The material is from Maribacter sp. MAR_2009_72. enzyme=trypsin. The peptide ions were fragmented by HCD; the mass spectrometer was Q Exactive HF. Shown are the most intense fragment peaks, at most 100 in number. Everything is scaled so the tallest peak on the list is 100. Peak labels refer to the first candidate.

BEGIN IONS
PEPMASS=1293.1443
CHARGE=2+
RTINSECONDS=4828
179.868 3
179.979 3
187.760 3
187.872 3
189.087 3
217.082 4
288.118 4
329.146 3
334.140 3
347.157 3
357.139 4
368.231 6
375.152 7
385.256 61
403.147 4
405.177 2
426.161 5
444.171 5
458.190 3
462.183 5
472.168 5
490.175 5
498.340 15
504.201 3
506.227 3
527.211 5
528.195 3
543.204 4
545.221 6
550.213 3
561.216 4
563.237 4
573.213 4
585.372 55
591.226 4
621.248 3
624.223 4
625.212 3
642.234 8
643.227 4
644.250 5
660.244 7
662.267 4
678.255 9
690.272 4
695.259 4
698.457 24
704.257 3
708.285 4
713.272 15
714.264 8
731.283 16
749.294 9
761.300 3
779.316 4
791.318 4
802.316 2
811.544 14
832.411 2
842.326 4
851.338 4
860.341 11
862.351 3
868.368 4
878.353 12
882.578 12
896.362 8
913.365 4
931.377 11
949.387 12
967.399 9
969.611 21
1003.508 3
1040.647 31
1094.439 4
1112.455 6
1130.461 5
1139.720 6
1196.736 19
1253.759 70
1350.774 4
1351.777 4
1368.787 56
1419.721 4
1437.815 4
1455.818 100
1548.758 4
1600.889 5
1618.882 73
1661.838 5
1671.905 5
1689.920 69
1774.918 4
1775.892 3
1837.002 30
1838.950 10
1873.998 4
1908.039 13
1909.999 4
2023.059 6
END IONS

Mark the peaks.
385.26 → y3
498.34 → y4
585.37 → y5
698.46 → y6
811.54 → y7
882.58 → y8
969.61 → y9
1040.65 → y10
1139.72 → y11
1196.74 → y12
1253.76 → y13
1368.79 → y14
1455.82 → y15
1618.88 → y16
1689.92 → y17
1837.00 → y18
1908.04 → y19
2023.06 → y20
189.09 → b2
347.16 → b4
462.18 → b5
563.24 → b6
678.26 → b7
749.29 → b8
896.36 → b9
967.40 → b10
1130.46 → b11
368.23 → y3-NH3
1350.77 → y14-H2O
1437.82 → y15-H2O
1671.91 → y17-H2O
1003.51 → y20-NH3++
329.15 → b4-H2O
444.17 → b5-H2O
545.22 → b6-H2O
660.24 → b7-H2O
731.28 → b8-H2O
878.35 → b9-H2O
949.39 → b10-H2O
1112.46 → b11-H2O
868.37 → a9
217.08 → TD internal
288.12 → TDA internal
334.14 → DAF internal
375.15 → TGTD internal
403.15 → DTDA internal
405.18 → DAFA internal
1351.78 → y14-H2O isotope

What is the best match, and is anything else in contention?
* STGTDTDAFAYSN(deam)GGVASALISLPLR [99%]

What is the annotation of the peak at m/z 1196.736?
The peak at m/z 1196.736 is the ion y12, which here means the last 12 residues (GVASALISLPLR), charge 1+.

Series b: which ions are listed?
b2, b4, b5, b6, b7, b8, b9, b10 and b11.

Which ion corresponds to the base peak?
m/z 1455.818 = y15; the last 15 residues (SNGGVASALISLPLR), charge 1+.

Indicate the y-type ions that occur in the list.
y3, y4, y5, y6, y7, y8, y9, y10, y11, y12, y13, y14, y15, y16, y17, y18, y19 and y20.